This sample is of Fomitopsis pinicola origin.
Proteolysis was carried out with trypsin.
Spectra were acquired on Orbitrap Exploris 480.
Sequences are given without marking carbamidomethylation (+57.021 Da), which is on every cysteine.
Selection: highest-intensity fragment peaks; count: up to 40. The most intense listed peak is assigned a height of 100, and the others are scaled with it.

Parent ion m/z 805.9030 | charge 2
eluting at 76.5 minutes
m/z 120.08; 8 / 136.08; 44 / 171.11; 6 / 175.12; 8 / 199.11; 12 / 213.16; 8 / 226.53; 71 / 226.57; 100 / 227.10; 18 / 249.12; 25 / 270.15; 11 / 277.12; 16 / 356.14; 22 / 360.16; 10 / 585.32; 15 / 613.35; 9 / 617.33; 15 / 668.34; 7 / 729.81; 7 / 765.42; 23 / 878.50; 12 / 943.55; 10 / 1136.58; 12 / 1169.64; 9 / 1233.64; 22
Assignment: EFTPEEISAM[Oxidation]VLTK
Assignment confidence: probable
Modifications: oxidation on M10
Share of listed intensity explained: 38%
Bonds covered: 5 of 13
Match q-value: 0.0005
Residues whose order the peaks leave open: E1-F2, S8-K14
Annotated peaks: immonium F = 120.08, a2+ = 249.12, b2+ = 277.12, int(PEE) = 356.14, b3-H2O+ = 360.16, y11-CH4SO++ = 585.32, y11++ = 617.33, y7+ = 765.42, y8+ = 878.50, y10+ = 1136.58, y11-CH4SO+ = 1169.64, y11+ = 1233.64